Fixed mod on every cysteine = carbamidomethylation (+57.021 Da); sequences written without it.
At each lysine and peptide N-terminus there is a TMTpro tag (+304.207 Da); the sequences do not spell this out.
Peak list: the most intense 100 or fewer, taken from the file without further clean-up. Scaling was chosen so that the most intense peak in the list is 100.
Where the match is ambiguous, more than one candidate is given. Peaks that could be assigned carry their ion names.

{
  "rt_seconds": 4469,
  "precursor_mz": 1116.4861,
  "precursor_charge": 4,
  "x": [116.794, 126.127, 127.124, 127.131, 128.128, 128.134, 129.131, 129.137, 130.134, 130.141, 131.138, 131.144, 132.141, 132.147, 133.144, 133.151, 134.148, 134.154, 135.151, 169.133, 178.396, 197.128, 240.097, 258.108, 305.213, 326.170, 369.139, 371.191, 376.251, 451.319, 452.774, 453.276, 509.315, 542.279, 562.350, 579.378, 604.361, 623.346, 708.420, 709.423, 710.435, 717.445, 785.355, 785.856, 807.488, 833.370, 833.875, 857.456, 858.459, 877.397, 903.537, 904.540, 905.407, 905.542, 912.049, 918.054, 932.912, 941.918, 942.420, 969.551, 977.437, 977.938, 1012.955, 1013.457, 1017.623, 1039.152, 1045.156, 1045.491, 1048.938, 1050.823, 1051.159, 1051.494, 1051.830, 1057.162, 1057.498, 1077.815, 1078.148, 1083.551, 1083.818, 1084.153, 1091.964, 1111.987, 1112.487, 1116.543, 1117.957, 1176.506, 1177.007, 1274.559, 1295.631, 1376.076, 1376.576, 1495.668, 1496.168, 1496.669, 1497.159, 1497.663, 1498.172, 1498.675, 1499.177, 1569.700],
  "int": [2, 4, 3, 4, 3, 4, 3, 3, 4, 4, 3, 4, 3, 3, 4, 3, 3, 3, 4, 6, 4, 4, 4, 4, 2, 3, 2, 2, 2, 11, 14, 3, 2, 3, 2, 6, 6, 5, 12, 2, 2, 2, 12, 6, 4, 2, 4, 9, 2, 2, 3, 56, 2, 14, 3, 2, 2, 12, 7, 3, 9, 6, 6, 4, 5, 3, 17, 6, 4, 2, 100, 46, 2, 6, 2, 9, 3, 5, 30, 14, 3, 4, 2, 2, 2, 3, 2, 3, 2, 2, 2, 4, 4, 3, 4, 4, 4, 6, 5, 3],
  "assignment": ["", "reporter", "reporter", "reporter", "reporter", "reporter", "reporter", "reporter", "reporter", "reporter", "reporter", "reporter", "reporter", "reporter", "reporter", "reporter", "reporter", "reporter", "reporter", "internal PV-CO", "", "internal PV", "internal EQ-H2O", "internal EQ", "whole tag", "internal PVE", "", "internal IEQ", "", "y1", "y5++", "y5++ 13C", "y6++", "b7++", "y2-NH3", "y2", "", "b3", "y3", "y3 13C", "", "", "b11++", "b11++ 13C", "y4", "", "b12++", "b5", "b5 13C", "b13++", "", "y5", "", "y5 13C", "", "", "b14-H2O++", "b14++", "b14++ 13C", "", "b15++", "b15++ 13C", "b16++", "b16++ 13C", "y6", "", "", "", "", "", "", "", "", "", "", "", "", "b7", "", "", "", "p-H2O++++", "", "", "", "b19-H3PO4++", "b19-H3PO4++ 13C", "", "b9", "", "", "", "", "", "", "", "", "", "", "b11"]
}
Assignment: NGFPHPEPDCNPSEAAS(ph)EESNS(ph)EIEQEIPVEQK
Chance of being right: 45%
Not ruled out: NGFPHPEPDCNPSEAAS(ph)EES(ph)NSEIEQEIPVEQK, probability 40%
Measured neutral mass: 4461.915 Da

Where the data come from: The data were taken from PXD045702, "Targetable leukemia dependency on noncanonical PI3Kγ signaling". The origin of the sample is Homo sapiens. Recorded for this sample: extract: phosphopeptide enrichment (Fe-NTA). Protease used: trypsin. Acquired on Orbitrap Fusion Lumos with HCD.